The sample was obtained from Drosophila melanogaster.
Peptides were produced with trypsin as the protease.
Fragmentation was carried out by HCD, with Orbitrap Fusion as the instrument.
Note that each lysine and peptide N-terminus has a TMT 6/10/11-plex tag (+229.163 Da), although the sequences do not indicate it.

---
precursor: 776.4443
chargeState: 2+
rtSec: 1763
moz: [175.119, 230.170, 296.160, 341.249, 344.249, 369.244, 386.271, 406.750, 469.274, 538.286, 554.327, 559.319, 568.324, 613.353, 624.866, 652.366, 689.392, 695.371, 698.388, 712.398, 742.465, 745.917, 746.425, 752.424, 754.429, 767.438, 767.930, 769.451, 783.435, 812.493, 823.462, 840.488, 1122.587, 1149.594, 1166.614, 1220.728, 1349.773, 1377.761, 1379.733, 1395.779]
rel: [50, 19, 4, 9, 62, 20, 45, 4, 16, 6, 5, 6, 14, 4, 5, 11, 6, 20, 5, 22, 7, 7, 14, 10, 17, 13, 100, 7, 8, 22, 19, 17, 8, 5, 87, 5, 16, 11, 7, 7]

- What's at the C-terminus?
  Arginine, R.

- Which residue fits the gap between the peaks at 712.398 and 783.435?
  The peaks are 71.037 apart, matching alanine (A) with residue mass 71.037.

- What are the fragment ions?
  - y1, 175.119
- cleaved tag, 230.170
- internal PPT, 296.160
- b1, 386.271
- b7(2+), 469.274
- internal PPTLE, 538.286
- b9-H2O(2+), 559.319
- b9(2+), 568.324
- b10(2+), 624.866
- b11(2+), 689.392
- y6-NH3, 695.371
- y6, 712.398
- b5-NH3, 752.424
- parent-H2O(2+), 767.438
- parent-NH3(2+), 767.930
- b5, 769.451
- y7, 783.435
- a6, 812.493
- b6-NH3, 823.462
- b6, 840.488
- y11-NH3, 1149.594
- y11, 1166.614
- a11, 1349.773
- b11, 1377.761

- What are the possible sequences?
  RPGTQAPPTLER
ID confidence: confident

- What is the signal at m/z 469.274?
  m/z 469.274 is labelled b7(2+), which refers to the first 7 residues (RPGTQAP), charge 2+.

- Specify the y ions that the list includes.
  y1, y6, y7 and y11.

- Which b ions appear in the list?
  b1, b5, b6, b7, b9, b10 and b11.

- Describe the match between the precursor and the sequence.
  Against the calculated m/z of 776.4439, the error is +0.6 ppm.